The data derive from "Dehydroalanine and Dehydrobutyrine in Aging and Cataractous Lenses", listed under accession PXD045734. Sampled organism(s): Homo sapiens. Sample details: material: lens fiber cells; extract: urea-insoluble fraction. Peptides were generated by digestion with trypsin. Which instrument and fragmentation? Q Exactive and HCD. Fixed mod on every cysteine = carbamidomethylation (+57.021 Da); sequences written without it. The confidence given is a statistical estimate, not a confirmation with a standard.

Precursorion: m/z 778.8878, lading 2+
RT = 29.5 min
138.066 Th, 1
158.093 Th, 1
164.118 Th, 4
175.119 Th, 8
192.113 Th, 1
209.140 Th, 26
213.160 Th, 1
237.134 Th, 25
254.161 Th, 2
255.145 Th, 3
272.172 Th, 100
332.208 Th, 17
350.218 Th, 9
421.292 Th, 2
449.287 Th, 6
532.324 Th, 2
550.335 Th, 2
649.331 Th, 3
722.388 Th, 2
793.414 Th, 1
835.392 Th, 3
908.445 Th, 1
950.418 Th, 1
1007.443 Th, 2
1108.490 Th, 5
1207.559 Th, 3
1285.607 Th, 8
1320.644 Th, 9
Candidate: HVLVTGDAN(+0.98)YVDPR
Estimated confidence: very high, 99%
Other candidates: none in contention
Molecular formula: C68H105N19O23 | Monoisotopic mass: 1555.7631 Da | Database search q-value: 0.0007 | From protein: Filensin (BFSP1, Q12934) | Protein positions: 470-483
What each peak is:
138.066 Th, 1 none
158.093 Th, 1 y1-17
164.118 Th, 4 none
175.119 Th, 8 y1
192.113 Th, 1 none
209.140 Th, 26 a2
213.160 Th, 1 internal VL
237.134 Th, 25 b2
254.161 Th, 2 y2-18
255.145 Th, 3 y2-17
272.172 Th, 100 y2
332.208 Th, 17 b3-18
350.218 Th, 9 b3
421.292 Th, 2 a4
449.287 Th, 6 b4
532.324 Th, 2 b5-18
550.335 Th, 2 b5
649.331 Th, 3 y5
722.388 Th, 2 b7
793.414 Th, 1 b8
835.392 Th, 3 y7
908.445 Th, 1 b9
950.418 Th, 1 y8
1007.443 Th, 2 y9
1108.490 Th, 5 y10
1207.559 Th, 3 y11
1285.607 Th, 8 b12
1320.644 Th, 9 y12